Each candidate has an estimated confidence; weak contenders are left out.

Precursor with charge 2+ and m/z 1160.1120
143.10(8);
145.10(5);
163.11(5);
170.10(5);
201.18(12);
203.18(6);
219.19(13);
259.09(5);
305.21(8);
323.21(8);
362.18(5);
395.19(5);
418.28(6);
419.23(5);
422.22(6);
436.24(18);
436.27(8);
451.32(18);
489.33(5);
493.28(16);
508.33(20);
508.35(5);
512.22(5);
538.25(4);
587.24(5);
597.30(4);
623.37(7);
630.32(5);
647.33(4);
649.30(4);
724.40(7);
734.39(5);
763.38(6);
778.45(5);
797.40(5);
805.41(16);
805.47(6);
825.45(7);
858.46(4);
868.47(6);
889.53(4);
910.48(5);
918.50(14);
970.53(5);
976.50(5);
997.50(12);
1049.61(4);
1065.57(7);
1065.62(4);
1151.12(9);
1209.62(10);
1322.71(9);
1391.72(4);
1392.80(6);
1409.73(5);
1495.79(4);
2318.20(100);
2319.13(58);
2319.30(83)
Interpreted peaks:
451.32,y1 +K(+304.21)
508.33,y2 +G
623.37,y3 +D
724.40,y4 +T
910.48,y5 +W
997.50,y6 +S
436.24,b1 +(+304.21)-M
493.28,b2 +G
734.39,b5 +PSG
805.41,b6 +A
918.50,b7 +L
1065.57,b8 +F
1209.62,b10 +GS
1322.71,b11 +L
1409.73,b12 +S
1391.72,b12-H2O
1151.12,parent-H2O++
Sequences that fit:
#1 (+304.21)-MGPSGALFGSLSWTDGK(+304.21) (confidence 0.99)
Mods: an iTRAQ 8-plex tag on the N-terminus and an iTRAQ 8-plex tag on K17 | Explained intensity: 29% | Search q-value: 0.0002 | Observed mass: 2318.209 Da | Residues whose order the peaks leave open: P3-G5, G9-S10

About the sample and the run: Organism(s): Arachis hypogaea. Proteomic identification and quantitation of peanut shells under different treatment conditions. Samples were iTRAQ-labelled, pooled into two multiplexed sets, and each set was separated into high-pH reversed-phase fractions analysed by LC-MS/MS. Sample details: run type: fraction series; material: shell; extract: high-pH reversed-phase peptide fraction; itraq channels: mixed treatment conditions. Protein digestion was performed with trypsin. Spectra from TripleTOF 5600.